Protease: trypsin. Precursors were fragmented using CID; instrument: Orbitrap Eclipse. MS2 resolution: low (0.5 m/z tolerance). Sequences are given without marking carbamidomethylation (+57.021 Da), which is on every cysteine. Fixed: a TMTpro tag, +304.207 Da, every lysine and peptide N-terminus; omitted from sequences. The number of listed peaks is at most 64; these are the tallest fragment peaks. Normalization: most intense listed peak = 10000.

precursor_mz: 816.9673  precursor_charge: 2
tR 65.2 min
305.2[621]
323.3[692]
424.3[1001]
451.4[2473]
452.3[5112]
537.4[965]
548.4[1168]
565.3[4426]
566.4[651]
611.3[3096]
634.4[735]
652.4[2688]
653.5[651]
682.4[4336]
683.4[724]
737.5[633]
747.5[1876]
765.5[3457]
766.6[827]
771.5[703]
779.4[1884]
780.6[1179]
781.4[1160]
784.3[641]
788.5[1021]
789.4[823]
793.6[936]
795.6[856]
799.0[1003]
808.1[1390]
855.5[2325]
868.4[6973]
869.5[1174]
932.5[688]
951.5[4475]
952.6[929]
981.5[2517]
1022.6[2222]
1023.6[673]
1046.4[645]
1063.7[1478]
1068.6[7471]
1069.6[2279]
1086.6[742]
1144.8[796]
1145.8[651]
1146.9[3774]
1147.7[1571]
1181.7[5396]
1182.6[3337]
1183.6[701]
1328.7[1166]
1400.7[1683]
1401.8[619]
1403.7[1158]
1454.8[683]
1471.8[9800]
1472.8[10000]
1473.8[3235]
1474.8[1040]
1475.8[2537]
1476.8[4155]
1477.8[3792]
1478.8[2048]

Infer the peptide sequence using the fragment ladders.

The precursor ion at m/z 816.9673 carries charge 2+, so its neutral mass is 1631.920 Da.

The y ions, taken from the C-terminus, build up from water plus a proton (19.018):
y1 451.4: +432.4 = K(+304.21)
y2 611.3: +159.9 = C(+57.02)
y3 682.4: +71.1 = A
y? 868.4: +186.0 = a gap consistent with W, or A + D, or E + G, or S + V
y? 981.5: +113.1 = L/I
y? 1068.6: +87.1 = S
y? 1181.7: +113.1 = L/I
Last y ion to whole peptide (MH+): 451.2 = F with the terminal +304.21

Start at 1.007 (a proton) and follow the b series from the N-terminus:
b1 452.3: +451.3 = F with the terminal +304.21
b2 565.3: +113.0 = L/I
b3 652.4: +87.1 = S
b4 765.5: +113.1 = L/I
b? 951.5: +186.0 = a gap consistent with W, or A + D, or E + G, or S + V
b? 1022.6: +71.1 = A
Subtracting water and the last b ion from MH+: 592.3 = a gap consistent with C(+57.02) + K(+304.21)

Reading, N- to C-terminus: FLSL[186.0 Da]ACK (unresolved stretches are given as masses). Mass does not tell L from I, so L stands for either.

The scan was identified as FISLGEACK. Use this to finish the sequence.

Gap 186.0 -> GE (186.064)
Total: 1631.920 Da calculated, 1631.920 Da from the precursor.

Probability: 99%
Labelled peaks:
mz,ion
1068.6,y7
868.4,y5
1181.7,y8
452.3,b1
951.5,b6
565.3,b2
682.4,y3
765.5,b4
611.3,y2
652.4,b3
981.5,y6
451.4,y1
1069.6,y7 13C
1022.6,b7
747.5,b4-H2O
808.1,precursor-H2O^2
869.5,y5 13C
548.4,b2-NH3
424.3,a1
537.4,a2
952.6,b6 13C
766.6,b4 13C
634.4,b3-H2O
683.4,y3 13C
1023.6,b7 13C
566.4,b2 13C
653.5,b3 13C
737.5,a4